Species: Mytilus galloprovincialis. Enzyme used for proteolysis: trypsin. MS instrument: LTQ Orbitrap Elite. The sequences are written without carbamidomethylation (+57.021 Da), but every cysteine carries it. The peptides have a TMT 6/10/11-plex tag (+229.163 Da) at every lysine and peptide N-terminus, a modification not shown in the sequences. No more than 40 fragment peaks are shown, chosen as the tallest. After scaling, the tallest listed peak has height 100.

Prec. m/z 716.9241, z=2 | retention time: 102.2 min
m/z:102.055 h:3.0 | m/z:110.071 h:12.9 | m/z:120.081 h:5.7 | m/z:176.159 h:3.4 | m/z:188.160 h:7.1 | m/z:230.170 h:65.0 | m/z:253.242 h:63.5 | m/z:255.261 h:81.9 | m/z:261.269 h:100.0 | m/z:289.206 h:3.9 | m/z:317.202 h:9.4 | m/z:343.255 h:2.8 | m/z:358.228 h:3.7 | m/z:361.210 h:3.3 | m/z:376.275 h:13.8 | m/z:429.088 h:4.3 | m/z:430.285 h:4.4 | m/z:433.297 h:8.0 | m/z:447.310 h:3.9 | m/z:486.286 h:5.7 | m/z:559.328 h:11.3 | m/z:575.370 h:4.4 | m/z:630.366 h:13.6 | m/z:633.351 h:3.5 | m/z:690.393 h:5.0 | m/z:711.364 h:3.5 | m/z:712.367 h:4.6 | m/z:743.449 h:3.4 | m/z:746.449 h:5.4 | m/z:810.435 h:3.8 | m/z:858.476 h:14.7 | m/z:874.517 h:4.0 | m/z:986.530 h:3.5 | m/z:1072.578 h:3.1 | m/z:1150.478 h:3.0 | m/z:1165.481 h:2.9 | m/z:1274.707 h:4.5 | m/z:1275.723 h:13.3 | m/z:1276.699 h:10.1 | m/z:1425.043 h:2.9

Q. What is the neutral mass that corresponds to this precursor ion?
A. Evaluating 2 × (m/z − 1.00728) gives 1431.834 Da.

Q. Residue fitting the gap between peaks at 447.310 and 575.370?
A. The gap comes to 128.060. The residue that fits is glutamine (Q), residue mass 128.059.

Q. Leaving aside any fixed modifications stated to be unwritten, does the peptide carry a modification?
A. No, nothing to report.

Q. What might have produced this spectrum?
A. SLEAIDQAK
P(correct): 99%

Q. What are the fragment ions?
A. 102.055: immonium E; 230.170: whole tag; 289.206: a1; 317.202: b1; 376.275: y1; 430.285: b2; 447.310: y2; 559.328: b3; 575.370: y3; 630.366: b4; 690.393: y4; 743.449: b5; 858.476: b6; 874.517: y6; 986.530: b7

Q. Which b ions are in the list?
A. b1, b2, b3, b4, b5, b6 and b7.

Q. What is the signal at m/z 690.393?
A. For m/z 690.393, the assignment is y4: the last 4 residues (DQAK), charge 1+.